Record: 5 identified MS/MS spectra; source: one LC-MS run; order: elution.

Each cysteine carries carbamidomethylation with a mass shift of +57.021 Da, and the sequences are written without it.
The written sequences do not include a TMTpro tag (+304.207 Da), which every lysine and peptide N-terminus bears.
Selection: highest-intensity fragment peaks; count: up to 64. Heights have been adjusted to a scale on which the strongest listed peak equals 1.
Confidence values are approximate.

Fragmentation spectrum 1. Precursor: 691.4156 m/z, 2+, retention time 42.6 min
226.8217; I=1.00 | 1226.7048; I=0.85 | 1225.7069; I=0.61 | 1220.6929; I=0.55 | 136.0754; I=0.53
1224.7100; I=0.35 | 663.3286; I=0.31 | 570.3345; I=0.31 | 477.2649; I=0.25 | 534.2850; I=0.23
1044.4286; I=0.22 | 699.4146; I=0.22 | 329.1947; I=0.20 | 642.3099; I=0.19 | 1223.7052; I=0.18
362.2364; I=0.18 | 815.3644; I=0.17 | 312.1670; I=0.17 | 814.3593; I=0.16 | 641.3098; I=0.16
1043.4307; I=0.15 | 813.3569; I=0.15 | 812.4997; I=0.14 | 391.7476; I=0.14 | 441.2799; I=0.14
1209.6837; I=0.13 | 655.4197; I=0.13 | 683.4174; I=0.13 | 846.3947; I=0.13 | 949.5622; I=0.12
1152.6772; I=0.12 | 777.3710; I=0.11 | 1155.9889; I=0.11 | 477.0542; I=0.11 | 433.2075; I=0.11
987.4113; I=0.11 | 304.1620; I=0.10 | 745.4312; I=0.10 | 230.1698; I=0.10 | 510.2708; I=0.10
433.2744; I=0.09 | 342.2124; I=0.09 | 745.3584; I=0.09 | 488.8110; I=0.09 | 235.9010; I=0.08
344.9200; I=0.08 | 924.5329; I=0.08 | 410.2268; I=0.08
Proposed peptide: GAHIVVATPGR (prob. 99%)
Calculated mass: 1380.8162 Da
Intensity explained: 20%
Cleavages seen: 7 of 10
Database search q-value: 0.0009
Identified fragments:
226.8217; I=1.00 [?] | 1226.7048; I=0.85 [?] | 1225.7069; I=0.61 [?] | 1220.6929; I=0.55 [?] | 136.0754; I=0.53 [?]
1224.7100; I=0.35 [?] | 663.3286; I=0.31 [?] | 570.3345; I=0.31 [b3] | 477.2649; I=0.25 [?] | 534.2850; I=0.23 [?]
1044.4286; I=0.22 [?] | 699.4146; I=0.22 [y7] | 329.1947; I=0.20 [y3] | 642.3099; I=0.19 [?] | 1223.7052; I=0.18 [?]
362.2364; I=0.18 [b1] | 815.3644; I=0.17 [?] | 312.1670; I=0.17 [y3-NH3] | 814.3593; I=0.16 [?] | 641.3098; I=0.16 [?]
1043.4307; I=0.15 [?] | 813.3569; I=0.15 [?] | 812.4997; I=0.14 [y8] | 391.7476; I=0.14 [b5(2+)] | 441.2799; I=0.14 [b6(2+)]
1209.6837; I=0.13 [?] | 655.4197; I=0.13 [a4] | 683.4174; I=0.13 [b4] | 846.3947; I=0.13 [?] | 949.5622; I=0.12 [y9]
1152.6772; I=0.12 [?] | 777.3710; I=0.11 [?] | 1155.9889; I=0.11 [?] | 477.0542; I=0.11 [?] | 433.2075; I=0.11 [?]
987.4113; I=0.11 [?] | 304.1620; I=0.10 [?] | 745.4312; I=0.10 [?] | 230.1698; I=0.10 [?] | 510.2708; I=0.10 [?]
433.2744; I=0.09 [b2] | 342.2124; I=0.09 [?] | 745.3584; I=0.09 [?] | 488.8110; I=0.09 [?] | 235.9010; I=0.08 [?]
344.9200; I=0.08 [?] | 924.5329; I=0.08 [?] | 410.2268; I=0.08 [?]

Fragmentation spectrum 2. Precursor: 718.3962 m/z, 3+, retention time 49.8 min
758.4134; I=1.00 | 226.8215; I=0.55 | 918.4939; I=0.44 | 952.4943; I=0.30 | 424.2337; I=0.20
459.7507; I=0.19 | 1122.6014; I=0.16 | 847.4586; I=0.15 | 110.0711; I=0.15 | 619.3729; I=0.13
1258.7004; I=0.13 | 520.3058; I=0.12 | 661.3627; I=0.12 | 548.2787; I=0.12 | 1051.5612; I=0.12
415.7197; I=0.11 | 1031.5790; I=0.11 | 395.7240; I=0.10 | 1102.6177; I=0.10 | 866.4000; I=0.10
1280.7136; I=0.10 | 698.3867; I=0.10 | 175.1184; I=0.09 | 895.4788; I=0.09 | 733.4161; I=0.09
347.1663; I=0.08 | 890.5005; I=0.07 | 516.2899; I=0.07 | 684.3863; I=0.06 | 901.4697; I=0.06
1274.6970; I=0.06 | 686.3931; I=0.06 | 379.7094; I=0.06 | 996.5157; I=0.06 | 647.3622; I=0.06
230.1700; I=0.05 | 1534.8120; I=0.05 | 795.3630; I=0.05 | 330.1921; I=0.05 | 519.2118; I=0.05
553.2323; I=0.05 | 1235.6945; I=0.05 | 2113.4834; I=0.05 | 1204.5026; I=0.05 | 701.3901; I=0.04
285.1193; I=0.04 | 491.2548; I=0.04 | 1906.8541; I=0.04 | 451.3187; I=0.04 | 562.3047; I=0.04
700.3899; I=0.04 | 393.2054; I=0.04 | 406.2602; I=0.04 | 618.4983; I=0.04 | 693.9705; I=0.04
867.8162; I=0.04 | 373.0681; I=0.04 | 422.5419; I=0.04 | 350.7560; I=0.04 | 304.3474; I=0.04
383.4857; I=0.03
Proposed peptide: TNVNGGAIAVGHPLGASGTR (prob. 99%)
Calculated mass: 2152.1674 Da
Intensity explained: 59%
Cleavages seen: 15 of 19
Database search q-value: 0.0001
Identified fragments:
758.4134; I=1.00 [y8] | 226.8215; I=0.55 [?] | 918.4939; I=0.44 [b7] | 952.4943; I=0.30 [y10] | 424.2337; I=0.20 [?]
459.7507; I=0.19 [?] | 1122.6014; I=0.16 [y12] | 847.4586; I=0.15 [b6] | 110.0711; I=0.15 [imm. H] | 619.3729; I=0.13 [b3]
1258.7004; I=0.13 [b11] | 520.3058; I=0.12 [b2] | 661.3627; I=0.12 [y7] | 548.2787; I=0.12 [y6] | 1051.5612; I=0.12 [y11]
415.7197; I=0.11 [?] | 1031.5790; I=0.11 [b8] | 395.7240; I=0.10 [?] | 1102.6177; I=0.10 [b9] | 866.4000; I=0.10 [?]
1280.7136; I=0.10 [?] | 698.3867; I=0.10 [b12(2+)] | 175.1184; I=0.09 [y1] | 895.4788; I=0.09 [y9] | 733.4161; I=0.09 [b4]
347.1663; I=0.08 [?] | 890.5005; I=0.07 [a7] | 516.2899; I=0.07 [?] | 684.3863; I=0.06 [?] | 901.4697; I=0.06 [b7-NH3]
1274.6970; I=0.06 [?] | 686.3931; I=0.06 [?] | 379.7094; I=0.06 [y8(2+)] | 996.5157; I=0.06 [?] | 647.3622; I=0.06 [?]
230.1700; I=0.05 [?] | 1534.8120; I=0.05 [y17] | 795.3630; I=0.05 [?] | 330.1921; I=0.05 [?] | 519.2118; I=0.05 [?]
553.2323; I=0.05 [?] | 1235.6945; I=0.05 [y13] | 2113.4834; I=0.05 [?] | 1204.5026; I=0.05 [?] | 701.3901; I=0.04 [?]
285.1193; I=0.04 [?] | 491.2548; I=0.04 [y5] | 1906.8541; I=0.04 [?] | 451.3187; I=0.04 [?] | 562.3047; I=0.04 [?]
700.3899; I=0.04 [?] | 393.2054; I=0.04 [?] | 406.2602; I=0.04 [b1] | 618.4983; I=0.04 [?] | 693.9705; I=0.04 [?]
867.8162; I=0.04 [?] | 373.0681; I=0.04 [?] | 422.5419; I=0.04 [?] | 350.7560; I=0.04 [?] | 304.3474; I=0.04 [?]
383.4857; I=0.03 [?]

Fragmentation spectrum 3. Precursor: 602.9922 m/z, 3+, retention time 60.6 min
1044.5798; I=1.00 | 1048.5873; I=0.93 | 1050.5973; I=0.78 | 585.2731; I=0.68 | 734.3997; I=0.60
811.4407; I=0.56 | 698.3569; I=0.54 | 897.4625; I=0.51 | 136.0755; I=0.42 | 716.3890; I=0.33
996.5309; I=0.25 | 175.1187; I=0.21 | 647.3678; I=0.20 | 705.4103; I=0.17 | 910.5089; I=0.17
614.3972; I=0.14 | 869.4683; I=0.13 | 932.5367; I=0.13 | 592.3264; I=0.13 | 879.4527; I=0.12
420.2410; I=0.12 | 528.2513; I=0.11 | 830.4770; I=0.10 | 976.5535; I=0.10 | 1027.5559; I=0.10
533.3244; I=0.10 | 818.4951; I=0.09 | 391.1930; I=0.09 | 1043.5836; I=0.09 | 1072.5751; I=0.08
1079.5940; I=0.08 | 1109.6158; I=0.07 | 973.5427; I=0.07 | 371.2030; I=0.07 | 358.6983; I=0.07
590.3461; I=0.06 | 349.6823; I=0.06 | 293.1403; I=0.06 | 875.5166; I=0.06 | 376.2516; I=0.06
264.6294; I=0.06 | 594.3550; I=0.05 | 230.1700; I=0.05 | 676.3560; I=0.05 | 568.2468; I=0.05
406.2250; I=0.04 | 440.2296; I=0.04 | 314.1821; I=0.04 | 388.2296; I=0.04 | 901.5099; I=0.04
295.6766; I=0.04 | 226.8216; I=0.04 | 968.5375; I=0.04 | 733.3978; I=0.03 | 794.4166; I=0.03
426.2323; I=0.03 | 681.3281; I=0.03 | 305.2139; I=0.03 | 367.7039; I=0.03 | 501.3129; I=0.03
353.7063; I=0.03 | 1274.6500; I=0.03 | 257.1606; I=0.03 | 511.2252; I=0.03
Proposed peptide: DLGGSYVLIGHSER (prob. 99%)
Calculated mass: 1805.9597 Da
Intensity explained: 54%
Cleavages seen: 12 of 13
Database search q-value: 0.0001
Identified fragments:
1044.5798; I=1.00 [?] | 1048.5873; I=0.93 [?] | 1050.5973; I=0.78 [?] | 585.2731; I=0.68 [y5] | 734.3997; I=0.60 [b5]
811.4407; I=0.56 [y7] | 698.3569; I=0.54 [y6] | 897.4625; I=0.51 [b6] | 136.0755; I=0.42 [imm. Y] | 716.3890; I=0.33 [b5-H2O]
996.5309; I=0.25 [b7] | 175.1187; I=0.21 [y1] | 647.3678; I=0.20 [b4] | 705.4103; I=0.17 [?] | 910.5089; I=0.17 [y8]
614.3972; I=0.14 [?] | 869.4683; I=0.13 [a6] | 932.5367; I=0.13 [?] | 592.3264; I=0.13 [?] | 879.4527; I=0.12 [b6-H2O]
420.2410; I=0.12 [b1] | 528.2513; I=0.11 [y4] | 830.4770; I=0.10 [?] | 976.5535; I=0.10 [?] | 1027.5559; I=0.10 [?]
533.3244; I=0.10 [b2] | 818.4951; I=0.09 [?] | 391.1930; I=0.09 [y3] | 1043.5836; I=0.09 [?] | 1072.5751; I=0.08 [?]
1079.5940; I=0.08 [?] | 1109.6158; I=0.07 [b8] | 973.5427; I=0.07 [?] | 371.2030; I=0.07 [?] | 358.6983; I=0.07 [?]
590.3461; I=0.06 [b3] | 349.6823; I=0.06 [y6(2+)] | 293.1403; I=0.06 [y5(2+)] | 875.5166; I=0.06 [?] | 376.2516; I=0.06 [?]
264.6294; I=0.06 [y4(2+)] | 594.3550; I=0.05 [?] | 230.1700; I=0.05 [?] | 676.3560; I=0.05 [?] | 568.2468; I=0.05 [y5-NH3]
406.2250; I=0.04 [y7(2+)] | 440.2296; I=0.04 [?] | 314.1821; I=0.04 [?] | 388.2296; I=0.04 [?] | 901.5099; I=0.04 [?]
295.6766; I=0.04 [?] | 226.8216; I=0.04 [?] | 968.5375; I=0.04 [a7] | 733.3978; I=0.03 [?] | 794.4166; I=0.03 [y7-NH3]
426.2323; I=0.03 [?] | 681.3281; I=0.03 [y6-NH3] | 305.2139; I=0.03 [cleaved tag] | 367.7039; I=0.03 [?] | 501.3129; I=0.03 [?]
353.7063; I=0.03 [?] | 1274.6500; I=0.03 [y12] | 257.1606; I=0.03 [?] | 511.2252; I=0.03 [y4-NH3]
Probably mixed in: ASELLGGVR, 2+, precursor 603.36. Ions: y4 388.23, y5 501.31, b3 592.33, y6 614.40, b4 705.41, b5 818.50, y8 830.48, b6 875.52, b7 932.54

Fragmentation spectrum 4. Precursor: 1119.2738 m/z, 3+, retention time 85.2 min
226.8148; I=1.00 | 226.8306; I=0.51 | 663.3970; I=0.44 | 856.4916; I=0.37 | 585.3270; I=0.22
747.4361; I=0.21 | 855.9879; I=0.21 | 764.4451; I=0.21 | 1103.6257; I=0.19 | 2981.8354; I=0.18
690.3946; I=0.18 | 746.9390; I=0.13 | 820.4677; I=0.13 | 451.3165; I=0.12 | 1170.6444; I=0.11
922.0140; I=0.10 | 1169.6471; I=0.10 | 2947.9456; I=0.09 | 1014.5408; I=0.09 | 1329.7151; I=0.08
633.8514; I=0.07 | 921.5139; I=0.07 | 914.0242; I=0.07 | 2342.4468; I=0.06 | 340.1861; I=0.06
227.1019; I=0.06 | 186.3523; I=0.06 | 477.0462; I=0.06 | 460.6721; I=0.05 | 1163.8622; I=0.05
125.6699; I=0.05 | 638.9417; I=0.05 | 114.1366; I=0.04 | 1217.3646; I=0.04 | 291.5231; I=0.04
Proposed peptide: DMAKDPIIFAMANPEPEITPDK (prob. 99%)
Calculated mass: 3354.8025 Da
Intensity explained: 55%
Cleavages seen: 12 of 21
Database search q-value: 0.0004
Identified fragments:
226.8148; I=1.00 [?] | 226.8306; I=0.51 [?] | 663.3970; I=0.44 [y3] | 856.4916; I=0.37 [b10(2+) M+1] | 585.3270; I=0.22 [b5(2+)]
747.4361; I=0.21 [b8(2+) M+1] | 855.9879; I=0.21 [b10(2+)] | 764.4451; I=0.21 [y4] | 1103.6257; I=0.19 [y7] | 2981.8354; I=0.18 [?]
690.3946; I=0.18 [b7(2+)] | 746.9390; I=0.13 [b8(2+)] | 820.4677; I=0.13 [b9(2+)] | 451.3165; I=0.12 [y1] | 1170.6444; I=0.11 [b5 M+1]
922.0140; I=0.10 [b11(2+) M+1] | 1169.6471; I=0.10 [b5] | 2947.9456; I=0.09 [?] | 1014.5408; I=0.09 [?] | 1329.7151; I=0.08 [y9]
633.8514; I=0.07 [b6(2+)] | 921.5139; I=0.07 [b11(2+)] | 914.0242; I=0.07 [?] | 2342.4468; I=0.06 [?] | 340.1861; I=0.06 [internal PEI]
227.1019; I=0.06 [?] | 186.3523; I=0.06 [?] | 477.0462; I=0.06 [?] | 460.6721; I=0.05 [?] | 1163.8622; I=0.05 [?]
125.6699; I=0.05 [?] | 638.9417; I=0.05 [?] | 114.1366; I=0.04 [?] | 1217.3646; I=0.04 [?] | 291.5231; I=0.04 [?]

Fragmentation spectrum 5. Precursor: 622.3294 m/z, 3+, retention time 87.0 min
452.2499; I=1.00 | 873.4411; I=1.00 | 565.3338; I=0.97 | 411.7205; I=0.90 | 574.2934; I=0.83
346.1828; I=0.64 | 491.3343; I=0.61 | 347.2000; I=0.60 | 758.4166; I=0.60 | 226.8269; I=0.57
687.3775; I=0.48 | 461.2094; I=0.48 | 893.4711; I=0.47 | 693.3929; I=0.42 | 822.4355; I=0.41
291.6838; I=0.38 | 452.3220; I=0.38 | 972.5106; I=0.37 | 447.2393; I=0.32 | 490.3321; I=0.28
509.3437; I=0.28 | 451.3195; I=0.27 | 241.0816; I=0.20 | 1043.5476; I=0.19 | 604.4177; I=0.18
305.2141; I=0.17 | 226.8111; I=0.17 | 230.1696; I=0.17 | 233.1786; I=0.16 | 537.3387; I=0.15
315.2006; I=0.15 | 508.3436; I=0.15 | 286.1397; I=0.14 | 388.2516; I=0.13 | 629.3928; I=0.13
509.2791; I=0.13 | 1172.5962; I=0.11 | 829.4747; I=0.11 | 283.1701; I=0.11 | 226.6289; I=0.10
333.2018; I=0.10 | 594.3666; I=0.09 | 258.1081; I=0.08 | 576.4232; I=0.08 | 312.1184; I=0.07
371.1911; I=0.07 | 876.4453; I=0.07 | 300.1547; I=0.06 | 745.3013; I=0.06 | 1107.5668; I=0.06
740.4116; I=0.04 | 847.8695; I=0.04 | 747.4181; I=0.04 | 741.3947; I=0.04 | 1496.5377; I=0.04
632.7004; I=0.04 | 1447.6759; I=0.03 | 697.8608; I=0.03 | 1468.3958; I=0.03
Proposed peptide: M[+15.9949]LQEAVDALLDNGR (prob. 99%)
Calculated mass: 1863.9685 Da
Intensity explained: 57%
Cleavages seen: 11 of 13
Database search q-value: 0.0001
Identified fragments:
452.2499; I=1.00 [b1] | 873.4411; I=1.00 [y8] | 565.3338; I=0.97 [b2] | 411.7205; I=0.90 [?] | 574.2934; I=0.83 [y5]
346.1828; I=0.64 [y3] | 491.3343; I=0.61 [?] | 347.2000; I=0.60 [?] | 758.4166; I=0.60 [y7] | 226.8269; I=0.57 [?]
687.3775; I=0.48 [y6] | 461.2094; I=0.48 [y4] | 893.4711; I=0.47 [b5] | 693.3929; I=0.42 [b3] | 822.4355; I=0.41 [b4]
291.6838; I=0.38 [?] | 452.3220; I=0.38 [?] | 972.5106; I=0.37 [y9] | 447.2393; I=0.32 [?] | 490.3321; I=0.28 [?]
509.3437; I=0.28 [?] | 451.3195; I=0.27 [?] | 241.0816; I=0.20 [?] | 1043.5476; I=0.19 [y10] | 604.4177; I=0.18 [?]
305.2141; I=0.17 [cleaved tag] | 226.8111; I=0.17 [?] | 230.1696; I=0.17 [?] | 233.1786; I=0.16 [?] | 537.3387; I=0.15 [a2]
315.2006; I=0.15 [?] | 508.3436; I=0.15 [?] | 286.1397; I=0.14 [internal AVD] | 388.2516; I=0.13 [?] | 629.3928; I=0.13 [b3-CH4SO]
509.2791; I=0.13 [?] | 1172.5962; I=0.11 [y11] | 829.4747; I=0.11 [b5-CH4SO] | 283.1701; I=0.11 [?] | 226.6289; I=0.10 [?]
333.2018; I=0.10 [?] | 594.3666; I=0.09 [?] | 258.1081; I=0.08 [internal QE] | 576.4232; I=0.08 [?] | 312.1184; I=0.07 [?]
371.1911; I=0.07 [internal LQE] | 876.4453; I=0.07 [b5-NH3] | 300.1547; I=0.06 [internal EAV] | 745.3013; I=0.06 [?] | 1107.5668; I=0.06 [b7]
740.4116; I=0.04 [y7-H2O] | 847.8695; I=0.04 [?] | 747.4181; I=0.04 [?] | 741.3947; I=0.04 [y7-NH3] | 1496.5377; I=0.04 [?]
632.7004; I=0.04 [?] | 1447.6759; I=0.03 [?] | 697.8608; I=0.03 [?] | 1468.3958; I=0.03 [?]

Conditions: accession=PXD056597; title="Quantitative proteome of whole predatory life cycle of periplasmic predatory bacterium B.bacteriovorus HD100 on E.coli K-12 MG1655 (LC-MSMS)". The sample material stems from Bdellovibrio bacteriovorus HD100. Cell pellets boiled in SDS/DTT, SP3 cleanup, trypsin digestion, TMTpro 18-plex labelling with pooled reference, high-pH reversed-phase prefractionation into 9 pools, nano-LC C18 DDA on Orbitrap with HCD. Enzyme used for proteolysis: trypsin. The instrument in this experiment was Orbitrap Fusion Lumos.